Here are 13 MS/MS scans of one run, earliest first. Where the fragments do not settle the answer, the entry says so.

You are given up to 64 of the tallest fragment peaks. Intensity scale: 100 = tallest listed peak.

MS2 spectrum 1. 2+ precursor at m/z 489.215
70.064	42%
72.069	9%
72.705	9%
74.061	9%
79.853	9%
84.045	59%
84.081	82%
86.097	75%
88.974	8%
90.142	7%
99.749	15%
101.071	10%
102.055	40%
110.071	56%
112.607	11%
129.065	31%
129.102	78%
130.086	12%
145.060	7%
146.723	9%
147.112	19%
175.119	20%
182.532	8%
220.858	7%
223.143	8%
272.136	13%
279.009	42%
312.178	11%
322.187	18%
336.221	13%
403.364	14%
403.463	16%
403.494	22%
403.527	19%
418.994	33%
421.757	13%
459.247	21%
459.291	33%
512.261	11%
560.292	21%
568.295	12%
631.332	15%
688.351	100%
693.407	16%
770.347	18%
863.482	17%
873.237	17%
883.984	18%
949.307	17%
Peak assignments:
175.12 → y1 +R
322.19 → y2 +F
459.25 → y3 +H
560.29 → y4 +T
631.33 → y5 +A
688.35 → y6 +G
272.14 → y4-NH3²⁺
102.06 → a1
74.06 → imm. T
84.05 → imm. E-H2O
110.07 → imm. H
Peptide: EC(+57.02)GATHFR
Est. probability: 0.99
Calculated monoisotopic mass: 976.4185 Da | Explained intensity: 32% | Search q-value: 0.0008 | Residues whose order the peaks leave open: E1-C2

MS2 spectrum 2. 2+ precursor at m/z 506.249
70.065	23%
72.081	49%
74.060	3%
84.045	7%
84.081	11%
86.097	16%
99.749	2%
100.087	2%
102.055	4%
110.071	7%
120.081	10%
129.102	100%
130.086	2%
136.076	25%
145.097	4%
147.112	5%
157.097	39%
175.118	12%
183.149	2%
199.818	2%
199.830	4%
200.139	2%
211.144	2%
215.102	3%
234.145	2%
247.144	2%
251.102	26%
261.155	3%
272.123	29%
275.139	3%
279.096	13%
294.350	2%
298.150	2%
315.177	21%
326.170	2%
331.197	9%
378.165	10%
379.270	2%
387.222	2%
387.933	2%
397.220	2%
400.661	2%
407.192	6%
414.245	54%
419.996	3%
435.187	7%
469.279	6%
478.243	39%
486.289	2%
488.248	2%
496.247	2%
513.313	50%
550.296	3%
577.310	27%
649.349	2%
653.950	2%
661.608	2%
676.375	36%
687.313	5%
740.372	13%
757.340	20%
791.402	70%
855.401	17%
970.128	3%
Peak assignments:
175.12 → y1 +R
478.24 → y4 +VGM(+15.99)
577.31 → y5 +V
740.37 → y6 +Y
855.40 → y7 +D
157.10 → b2 +GV
272.12 → b3 +D
435.19 → b4 +Y
315.18 → y3-CH4SO
414.25 → y4-CH4SO
513.31 → y5-CH4SO
676.38 → y6-CH4SO
791.40 → y7-CH4SO
129.10 → a2
407.19 → a4
215.10 → internal-VD
251.10 → internal-DY-CO
279.10 → internal-DY
378.17 → internal-VDY
72.08 → imm. V
136.08 → imm. Y
Peptide: GVDYVVGM(+15.99)R
Est. probability: 0.99
Calculated monoisotopic mass: 1010.4855 Da | Explained intensity: 77% | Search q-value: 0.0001 | Protein match: TGc domain-containing protein (A0A5K4F232) | Residues whose order the peaks leave open: G1-V2, V6-M8

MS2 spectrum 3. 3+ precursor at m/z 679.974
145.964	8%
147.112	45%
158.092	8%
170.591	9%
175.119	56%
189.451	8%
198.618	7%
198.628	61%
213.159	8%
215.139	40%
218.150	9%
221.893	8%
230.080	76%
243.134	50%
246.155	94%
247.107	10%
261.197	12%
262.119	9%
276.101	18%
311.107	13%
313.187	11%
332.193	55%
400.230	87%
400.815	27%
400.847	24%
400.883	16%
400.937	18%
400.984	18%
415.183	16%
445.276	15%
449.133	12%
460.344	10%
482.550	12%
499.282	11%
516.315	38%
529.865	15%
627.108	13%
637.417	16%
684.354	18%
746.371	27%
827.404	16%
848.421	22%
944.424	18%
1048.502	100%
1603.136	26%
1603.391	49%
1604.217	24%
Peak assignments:
147.11 → y1 +K
218.15 → y2 +A
332.19 → y3 +N
445.28 → y4 +I
516.32 → y5 +A
746.37 → y7 +DD
243.13 → b2 +LE
415.18 → b4 +GD
684.35 → b7 +IGV
499.28 → y5-NH3
215.14 → a2
449.13 → internal-ADM(+15.99)D
Peptide: LEGDIGVM(+15.99)QADM(+15.99)DDAINAK
Est. probability: 0.99
Calculated monoisotopic mass: 2036.9031 Da | Explained intensity: 27% | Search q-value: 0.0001 | Residues whose order the peaks leave open: L1-E2, G3-D4, I5-V7, M8-M12

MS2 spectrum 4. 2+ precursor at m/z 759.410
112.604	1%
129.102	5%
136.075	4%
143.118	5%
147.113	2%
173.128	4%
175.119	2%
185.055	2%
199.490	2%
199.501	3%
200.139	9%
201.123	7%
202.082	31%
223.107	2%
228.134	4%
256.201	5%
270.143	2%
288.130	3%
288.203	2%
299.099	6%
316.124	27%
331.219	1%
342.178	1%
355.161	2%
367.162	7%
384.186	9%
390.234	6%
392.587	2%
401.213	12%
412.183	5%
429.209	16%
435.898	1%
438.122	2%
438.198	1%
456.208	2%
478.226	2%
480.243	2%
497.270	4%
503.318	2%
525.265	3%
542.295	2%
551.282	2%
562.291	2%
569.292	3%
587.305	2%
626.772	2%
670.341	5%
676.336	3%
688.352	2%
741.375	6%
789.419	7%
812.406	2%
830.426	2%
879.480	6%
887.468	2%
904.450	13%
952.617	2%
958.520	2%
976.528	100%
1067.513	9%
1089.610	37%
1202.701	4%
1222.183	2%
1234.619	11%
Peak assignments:
147.11 → y1 +K
390.23 → y4 +TAA
503.32 → y5 +L
879.48 → y9
976.53 → y10 +P
1089.61 → y11 +L
1202.70 → y12 +I
202.08 → b2 +SN
316.12 → b3 +N
429.21 → b4 +I
542.30 → b5 +L
129.10 → y1-H2O
200.14 → y2-H2O
201.12 → y2-NH3
958.52 → y10-H2O
185.06 → b2-NH3
299.10 → b3-NH3
412.18 → b4-NH3
525.27 → b5-NH3
288.13 → a3
401.21 → a4
228.13 → internal-NI
342.18 → internal-NNI
587.31 → internal-PSSTTL
Peptide: SNNILPSSTTLTAAK
Est. probability: 0.99
Calculated monoisotopic mass: 1516.8097 Da | Explained intensity: 67% | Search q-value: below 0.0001 | Protein match: Synaptosomal-associated protein (A0A3Q0KRU9) | Residues whose order the peaks leave open: S1-N2, S7-T10, T12-A14

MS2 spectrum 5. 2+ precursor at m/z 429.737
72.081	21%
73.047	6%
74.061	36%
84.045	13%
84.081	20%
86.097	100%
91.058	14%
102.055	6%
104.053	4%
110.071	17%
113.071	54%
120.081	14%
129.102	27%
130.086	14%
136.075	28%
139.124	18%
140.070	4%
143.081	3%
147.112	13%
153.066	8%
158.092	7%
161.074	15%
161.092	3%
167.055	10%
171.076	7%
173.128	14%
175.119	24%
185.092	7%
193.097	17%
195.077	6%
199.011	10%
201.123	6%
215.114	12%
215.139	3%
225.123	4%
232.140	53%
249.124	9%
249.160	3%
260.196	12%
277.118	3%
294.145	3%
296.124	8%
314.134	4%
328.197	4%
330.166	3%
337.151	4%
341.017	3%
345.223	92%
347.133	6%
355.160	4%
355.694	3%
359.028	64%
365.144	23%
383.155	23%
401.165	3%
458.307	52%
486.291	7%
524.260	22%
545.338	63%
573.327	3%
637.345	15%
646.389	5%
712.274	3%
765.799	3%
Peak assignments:
175.12 → y1 +R
232.14 → y2 +G
345.22 → y3 +L
458.31 → y4 +I
545.34 → y5 +S
646.39 → y6 +T
314.13 → b3 +(-17.03)-QTT
401.17 → b4 +S
158.09 → y1-NH3
215.11 → y2-NH3
328.20 → y3-NH3
195.08 → b2-H2O
296.12 → b3-H2O
383.16 → b4-H2O
84.05 → a1
185.09 → a2
173.13 → internal-SI-CO
201.12 → internal-SI
74.06 → imm. T
86.10 → imm. L/I
Peptide: (-17.03)-QTTSILGR
Est. probability: 0.99
Calculated monoisotopic mass: 857.4607 Da | Explained intensity: 50% | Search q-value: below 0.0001 | Residues whose order the peaks leave open: Q1-T2

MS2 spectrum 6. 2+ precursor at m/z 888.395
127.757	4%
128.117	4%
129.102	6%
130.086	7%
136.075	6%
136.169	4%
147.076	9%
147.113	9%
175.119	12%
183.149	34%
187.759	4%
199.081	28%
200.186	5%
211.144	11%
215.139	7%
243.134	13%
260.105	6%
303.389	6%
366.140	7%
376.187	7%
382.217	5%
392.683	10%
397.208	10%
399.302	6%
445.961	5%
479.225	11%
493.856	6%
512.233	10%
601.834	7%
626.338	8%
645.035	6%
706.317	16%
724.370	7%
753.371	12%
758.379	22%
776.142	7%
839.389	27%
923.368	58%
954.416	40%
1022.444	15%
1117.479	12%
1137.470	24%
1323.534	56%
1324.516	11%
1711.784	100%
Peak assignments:
147.11 → y1 +K
706.32 → y7
923.37 → y9 +GC(+57.02)
1022.44 → y10 +V
1137.47 → y11 +D
1323.53 → y13 +GE
243.13 → b2 +LE
129.10 → y1-H2O
130.09 → y1-NH3
215.14 → a2
397.21 → internal-EPLG
512.23 → internal-PLGED
Peptide: LEPLGEDVGC(+57.02)GGC(+57.02)LGDK
Est. probability: 0.90
Calculated monoisotopic mass: 1774.7866 Da | Explained intensity: 34% | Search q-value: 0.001 | Residues whose order the peaks leave open: L1-E2, P3-L4, G5-E6, G9-C10, G11-D16

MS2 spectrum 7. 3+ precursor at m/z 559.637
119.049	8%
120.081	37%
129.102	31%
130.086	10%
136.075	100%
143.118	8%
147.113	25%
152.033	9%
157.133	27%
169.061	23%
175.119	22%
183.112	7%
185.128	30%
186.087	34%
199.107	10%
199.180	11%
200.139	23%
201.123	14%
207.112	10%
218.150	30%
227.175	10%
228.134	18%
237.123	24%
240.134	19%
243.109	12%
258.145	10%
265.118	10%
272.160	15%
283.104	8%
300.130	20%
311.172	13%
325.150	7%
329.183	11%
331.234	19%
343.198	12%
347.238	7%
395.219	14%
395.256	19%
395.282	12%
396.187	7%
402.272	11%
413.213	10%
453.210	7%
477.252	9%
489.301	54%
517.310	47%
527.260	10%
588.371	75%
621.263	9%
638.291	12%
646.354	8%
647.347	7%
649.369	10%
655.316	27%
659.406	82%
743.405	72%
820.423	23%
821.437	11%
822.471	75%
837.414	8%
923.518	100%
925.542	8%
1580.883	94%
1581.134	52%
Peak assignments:
147.11 → y1 +K
218.15 → y2 +A
331.23 → y3 +L
402.27 → y4 +A
489.30 → y5 +S
588.37 → y6 +V
659.41 → y7 +A
822.47 → y8 +Y
923.52 → y9 +T
186.09 → b2 +GQ
300.13 → b3 +N
413.21 → b4 +L
527.26 → b5 +N
655.32 → b6 +Q
129.10 → y1-H2O
130.09 → y1-NH3
200.14 → y2-H2O
201.12 → y2-NH3
169.06 → b2-NH3
283.10 → b3-NH3
396.19 → b4-NH3
638.29 → b6-NH3
837.41 → b8-H2O
157.13 → internal-AL-CO
185.13 → internal-AL
228.13 → internal-NL
237.12 → internal-TY-CO
240.13 → internal-AVS-H2O
243.11 → internal-QN
258.15 → internal-AVS
265.12 → internal-TY
272.16 → internal-SAL
311.17 → internal-QVT-H2O
329.18 → internal-QVT
343.20 → internal-SALA
136.08 → imm. Y
Peptide: GQNLNQVTYAVSALAK
Est. probability: 0.99
Calculated monoisotopic mass: 1675.8893 Da | Explained intensity: 65% | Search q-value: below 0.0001 | Residues whose order the peaks leave open: G1-Q2

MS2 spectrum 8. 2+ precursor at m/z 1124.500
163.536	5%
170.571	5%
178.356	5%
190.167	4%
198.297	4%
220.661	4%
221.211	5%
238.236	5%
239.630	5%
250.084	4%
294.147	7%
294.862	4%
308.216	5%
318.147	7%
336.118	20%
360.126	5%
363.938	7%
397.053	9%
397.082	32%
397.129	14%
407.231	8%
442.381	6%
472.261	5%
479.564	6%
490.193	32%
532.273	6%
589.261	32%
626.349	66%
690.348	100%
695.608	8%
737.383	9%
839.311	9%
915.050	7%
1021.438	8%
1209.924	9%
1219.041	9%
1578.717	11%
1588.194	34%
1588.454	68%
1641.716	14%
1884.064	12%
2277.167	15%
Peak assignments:
294.15 → y2 +M(+15.99)K
407.23 → y3 +L
690.35 → y6 +PGE
1641.72 → y14
336.12 → b3 +DGY
626.35 → y6-CH4SO
490.19 → b5-H2O
589.26 → b6-H2O
Peptide: DGYATVLDTDSEYQPGELM(+15.99)K
Est. probability: 0.90
Calculated monoisotopic mass: 2246.9889 Da | Explained intensity: 44% | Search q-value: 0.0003 | Protein match: Phosphorylase b kinase regulatory subunit (A0A3Q0KRG1) | Residues whose order the peaks leave open: D1-Y3, A4-V6, L7-Q14, P15-E17, M19-K20

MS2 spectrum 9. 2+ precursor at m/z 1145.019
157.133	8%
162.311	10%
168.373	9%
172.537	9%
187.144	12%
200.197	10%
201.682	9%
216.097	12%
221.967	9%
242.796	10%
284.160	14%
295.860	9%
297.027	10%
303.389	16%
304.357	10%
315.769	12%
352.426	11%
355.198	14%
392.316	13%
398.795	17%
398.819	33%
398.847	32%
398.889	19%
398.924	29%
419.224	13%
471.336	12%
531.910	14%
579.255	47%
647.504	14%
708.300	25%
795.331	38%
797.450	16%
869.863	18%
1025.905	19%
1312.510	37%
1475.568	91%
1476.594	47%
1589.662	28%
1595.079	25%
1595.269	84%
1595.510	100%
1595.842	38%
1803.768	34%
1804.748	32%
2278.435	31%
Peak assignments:
419.22 → y5
579.26 → y6 +C(+57.02)
708.30 → y7 +E
795.33 → y8 +S
1312.51 → y12
1475.57 → y13 +Y
1803.77 → y16 +TNL
355.20 → b4-H2O
797.45 → b8-NH3
157.13 → a2
Peptide: IASTLTNLYEDC(+57.02)LSEC(+57.02)SGGAK
Est. probability: 0.90
Calculated monoisotopic mass: 2288.0301 Da | Explained intensity: 29% | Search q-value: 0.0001 | Protein match: Putative programmed cell death 6-interacting protein (A0A3Q0KIV9) | Residues whose order the peaks leave open: I1-L5, T6-L8, E10-L13, S17-K21

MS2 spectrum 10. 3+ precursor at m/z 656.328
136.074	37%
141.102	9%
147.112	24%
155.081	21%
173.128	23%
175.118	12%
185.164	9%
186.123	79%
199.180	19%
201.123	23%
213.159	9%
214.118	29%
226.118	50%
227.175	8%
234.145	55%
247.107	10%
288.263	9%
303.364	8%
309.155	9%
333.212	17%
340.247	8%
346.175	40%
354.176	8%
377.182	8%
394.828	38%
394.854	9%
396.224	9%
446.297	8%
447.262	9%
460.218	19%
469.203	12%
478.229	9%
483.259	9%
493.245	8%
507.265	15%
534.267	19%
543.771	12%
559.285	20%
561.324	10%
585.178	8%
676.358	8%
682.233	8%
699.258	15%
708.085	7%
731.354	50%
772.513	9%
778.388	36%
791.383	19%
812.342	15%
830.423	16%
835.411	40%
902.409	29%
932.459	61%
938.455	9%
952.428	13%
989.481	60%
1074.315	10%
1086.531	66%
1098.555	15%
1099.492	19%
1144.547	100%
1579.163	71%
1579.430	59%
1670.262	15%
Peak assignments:
147.11 → y1 +K
234.15 → y2 +S
333.21 → y3 +V
446.30 → y4 +I
561.32 → y5 +D
791.38 → y7 +DD
460.22 → y8²⁺ +Q
1144.55 → y10 +PQ
214.12 → b2 +NV
377.18 → b3 +Y
478.23 → b4 +T
902.41 → y8-NH3
559.29 → b5-H2O
186.12 → a2
354.18 → internal-PQQ
447.26 → internal-TVFV
469.20 → internal-PQQD
699.26 → internal-PQQDDD
136.07 → imm. Y
Peptide: NVYTVFVPQQDDDIVSK
Est. probability: 0.99
Calculated monoisotopic mass: 1965.9684 Da | Explained intensity: 34% | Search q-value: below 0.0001 | Protein match: Transforming growth factor-beta-induced protein ig-h3 (A0A3Q0KT37) | Residues whose order the peaks leave open: N1-V2, V5-V7, P8-Q9
Likely also present: ILPGPGPFNWSK (2+, m/z 656.86): b2 227.18, y4 534.27, y6 778.39, y7 835.41, y8 932.46, y9 989.48, y10 1086.53

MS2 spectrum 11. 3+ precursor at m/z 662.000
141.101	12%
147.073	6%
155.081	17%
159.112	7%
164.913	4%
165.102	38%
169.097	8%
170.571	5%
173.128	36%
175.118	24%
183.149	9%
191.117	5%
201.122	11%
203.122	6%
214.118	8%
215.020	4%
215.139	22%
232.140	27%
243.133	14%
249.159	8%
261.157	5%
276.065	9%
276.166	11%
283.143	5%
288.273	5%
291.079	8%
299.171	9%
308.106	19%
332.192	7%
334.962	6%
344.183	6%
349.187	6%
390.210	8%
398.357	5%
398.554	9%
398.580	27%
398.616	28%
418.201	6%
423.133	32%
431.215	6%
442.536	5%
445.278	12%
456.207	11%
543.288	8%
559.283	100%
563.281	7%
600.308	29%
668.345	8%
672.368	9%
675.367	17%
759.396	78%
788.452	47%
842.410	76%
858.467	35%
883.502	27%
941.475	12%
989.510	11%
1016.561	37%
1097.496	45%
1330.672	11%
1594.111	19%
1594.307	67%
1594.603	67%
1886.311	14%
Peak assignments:
175.12 → y1 +R
276.17 → y2 +T
559.28 → y5 +PGE
672.37 → y6 +L
759.40 → y7 +S
858.47 → y8 +V
989.51 → y9 +M
243.13 → b2 +IE
215.14 → a2
349.19 → internal-PPPG
Peptide: IEMSPPPGSVMVSLPGETR
Est. probability: 0.90
Calculated monoisotopic mass: 1982.9805 Da | Explained intensity: 25% | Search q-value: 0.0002 | Residues whose order the peaks leave open: I1-E2, M3-V10, P15-E17
Likely also present: FC(+57.02)DIITELANK (2+, m/z 662.33): y2 261.16, b2 308.11, y3 332.19, b3 423.13, y4 445.28, y6 675.37, y7 788.45, y9 1016.56

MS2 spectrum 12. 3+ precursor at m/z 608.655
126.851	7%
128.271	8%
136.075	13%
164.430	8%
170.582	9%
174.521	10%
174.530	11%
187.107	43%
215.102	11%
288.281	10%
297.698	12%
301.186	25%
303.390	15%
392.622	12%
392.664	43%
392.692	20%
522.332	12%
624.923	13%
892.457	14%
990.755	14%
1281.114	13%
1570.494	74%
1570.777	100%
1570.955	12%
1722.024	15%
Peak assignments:
301.19 → y3 +PGK
892.46 → y9
215.10 → b2 +DV
187.11 → a2
136.08 → imm. Y
Peptide: DVVGTIAYIGATQFSPGK
Est. probability: 0.60

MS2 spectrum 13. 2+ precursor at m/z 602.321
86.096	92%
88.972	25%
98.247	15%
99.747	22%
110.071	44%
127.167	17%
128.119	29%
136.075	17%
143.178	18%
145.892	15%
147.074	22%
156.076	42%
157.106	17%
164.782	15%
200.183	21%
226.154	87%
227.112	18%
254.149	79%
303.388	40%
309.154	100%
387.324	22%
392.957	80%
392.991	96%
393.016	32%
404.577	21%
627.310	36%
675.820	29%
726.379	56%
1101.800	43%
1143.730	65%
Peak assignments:
156.08 → y1 +H
227.11 → y2 +A
627.31 → y6
726.38 → y7 +V
254.15 → internal-PGV
86.10 → imm. L/I
110.07 → imm. H
Peptide: (-17.03)-QLPGVVALTDAH
Est. probability: 0.90
Calculated monoisotopic mass: 1202.6295 Da | Explained intensity: 30% | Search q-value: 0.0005 | Residues whose order the peaks leave open: Q1-V5, A7-D10

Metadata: Source organism: Schistosoma mansoni. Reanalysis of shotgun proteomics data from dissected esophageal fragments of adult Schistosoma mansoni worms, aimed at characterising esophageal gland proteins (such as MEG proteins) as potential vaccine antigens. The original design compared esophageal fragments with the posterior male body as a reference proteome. Recorded for this sample: material: esophageal fragment of adult worm; time: adult, 45 days after mouse infection. Digestion enzyme: trypsin. Data acquired on Q Exactive HF.